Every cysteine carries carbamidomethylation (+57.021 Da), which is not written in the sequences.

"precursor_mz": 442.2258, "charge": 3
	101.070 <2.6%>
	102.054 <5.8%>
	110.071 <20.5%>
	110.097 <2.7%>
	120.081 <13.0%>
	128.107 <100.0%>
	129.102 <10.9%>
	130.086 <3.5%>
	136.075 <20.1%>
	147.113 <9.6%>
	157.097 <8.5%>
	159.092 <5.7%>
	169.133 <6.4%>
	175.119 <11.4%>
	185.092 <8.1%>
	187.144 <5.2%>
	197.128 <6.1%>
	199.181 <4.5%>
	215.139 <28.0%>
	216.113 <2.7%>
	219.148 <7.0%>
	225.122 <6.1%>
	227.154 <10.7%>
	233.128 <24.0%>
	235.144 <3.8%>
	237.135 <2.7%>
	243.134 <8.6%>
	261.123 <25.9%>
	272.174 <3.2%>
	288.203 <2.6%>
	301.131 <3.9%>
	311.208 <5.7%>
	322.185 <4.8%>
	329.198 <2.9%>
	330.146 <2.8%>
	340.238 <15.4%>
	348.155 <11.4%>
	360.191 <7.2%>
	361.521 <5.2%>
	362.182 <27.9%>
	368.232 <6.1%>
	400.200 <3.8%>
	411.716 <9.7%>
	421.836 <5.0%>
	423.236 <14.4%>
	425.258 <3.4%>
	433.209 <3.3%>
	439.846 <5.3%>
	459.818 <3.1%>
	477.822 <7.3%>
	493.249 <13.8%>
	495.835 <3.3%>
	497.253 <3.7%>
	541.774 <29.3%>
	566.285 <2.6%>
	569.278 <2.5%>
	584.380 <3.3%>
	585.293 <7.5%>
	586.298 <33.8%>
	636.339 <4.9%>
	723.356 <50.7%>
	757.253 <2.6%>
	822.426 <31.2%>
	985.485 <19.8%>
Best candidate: [Acetyl]-LSPYVHYTFR
ID confidence: 0.99
Modifications: acetylation on the N-terminus
Formula: C64H89N15O16
Calculated monoisotopic mass: 1323.6612 Da
Mass error: -4.2 ppm
Bond coverage: 9 of 9
Protein match: Neural cell adhesion molecule L1 (L1CAM, P32004)
Position in protein: 679-688
Annotation:
y1 175.119
y2 322.185
y3 423.236
y4 586.298
y5 723.356
y5²⁺ 362.182
y6 822.426
y6²⁺ 411.716
y7 985.485
y7²⁺ 493.249
y8²⁺ 541.774
y8³⁺ 361.521
y9²⁺ 585.293
b2 243.134
b2-H2O 225.122
a1 128.107
a2 215.139
internal SP-CO 157.097
internal SP 185.092
internal PY-CO 233.128
internal VH 237.135
internal PY 261.123
internal HY 301.131
internal SPY-H2O 330.146
internal SPY 348.155
internal PYV 360.191
internal YVH 400.200
internal PYVH 497.253
immonium H 110.071
immonium F 120.081
immonium Y 136.075

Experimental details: The biological source of the sample is Homo sapiens. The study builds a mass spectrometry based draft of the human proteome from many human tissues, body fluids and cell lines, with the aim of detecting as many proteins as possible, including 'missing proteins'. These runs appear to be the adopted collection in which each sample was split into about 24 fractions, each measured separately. Proteolytic enzyme: trypsin. The technique used to fragment the peptides was HCD.